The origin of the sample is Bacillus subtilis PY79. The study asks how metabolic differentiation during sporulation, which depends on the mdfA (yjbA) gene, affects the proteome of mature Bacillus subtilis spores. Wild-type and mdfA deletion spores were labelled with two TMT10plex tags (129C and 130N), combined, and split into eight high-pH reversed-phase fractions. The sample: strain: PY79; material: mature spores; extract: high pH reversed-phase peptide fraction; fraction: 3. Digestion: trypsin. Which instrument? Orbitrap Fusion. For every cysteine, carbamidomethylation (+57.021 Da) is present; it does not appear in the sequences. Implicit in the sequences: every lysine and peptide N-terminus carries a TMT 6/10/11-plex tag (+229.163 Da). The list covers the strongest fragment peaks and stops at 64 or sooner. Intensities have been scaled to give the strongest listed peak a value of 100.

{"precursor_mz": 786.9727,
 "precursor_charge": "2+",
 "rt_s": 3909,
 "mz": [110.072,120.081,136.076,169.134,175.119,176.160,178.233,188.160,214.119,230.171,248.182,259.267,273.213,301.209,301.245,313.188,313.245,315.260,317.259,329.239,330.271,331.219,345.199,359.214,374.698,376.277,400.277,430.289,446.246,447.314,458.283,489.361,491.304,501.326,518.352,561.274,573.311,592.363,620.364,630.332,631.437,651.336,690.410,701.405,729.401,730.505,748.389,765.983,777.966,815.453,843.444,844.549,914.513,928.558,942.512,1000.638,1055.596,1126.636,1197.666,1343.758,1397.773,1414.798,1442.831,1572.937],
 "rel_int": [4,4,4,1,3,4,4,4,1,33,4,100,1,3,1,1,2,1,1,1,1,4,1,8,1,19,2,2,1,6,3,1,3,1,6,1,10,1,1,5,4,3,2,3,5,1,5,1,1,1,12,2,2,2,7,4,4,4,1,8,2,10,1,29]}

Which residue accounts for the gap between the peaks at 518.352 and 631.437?
The interval measures 113.085 and matches leucine or isoleucine (L/I), residue mass 113.084.

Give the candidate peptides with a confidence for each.
EVDGVNVLAAK
Confidence: almost certain, 99%

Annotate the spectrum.
230.171 intact tag, 313.188 VNV internal, 331.219 a1, 359.214 b1, 376.277 y1, 430.289 a2, 447.314 y2, 458.283 b2, 501.326 y3-NH3, 518.352 y3, 573.311 b3, 630.332 b4, 631.437 y4, 701.405 a5, 729.401 b5, 730.505 y5, 777.966 p-H2O²⁺, 815.453 a6, 843.444 b6, 844.549 y6, 914.513 a7, 942.512 b7, 1000.638 y8, 1055.596 b8, 1126.636 b9, 1197.666 b10, 1572.937 p

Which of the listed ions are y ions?
y1, y2, y3, y4, y5, y6 and y8.

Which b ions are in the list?
b1, b2, b3, b4, b5, b6, b7, b8, b9 and b10.

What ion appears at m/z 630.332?
The m/z 630.332 peak is b4, meaning the first 4 residues (EVDG), charge 1+.

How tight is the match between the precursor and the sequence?
Computed m/z 786.9717, giving +1.3 ppm error.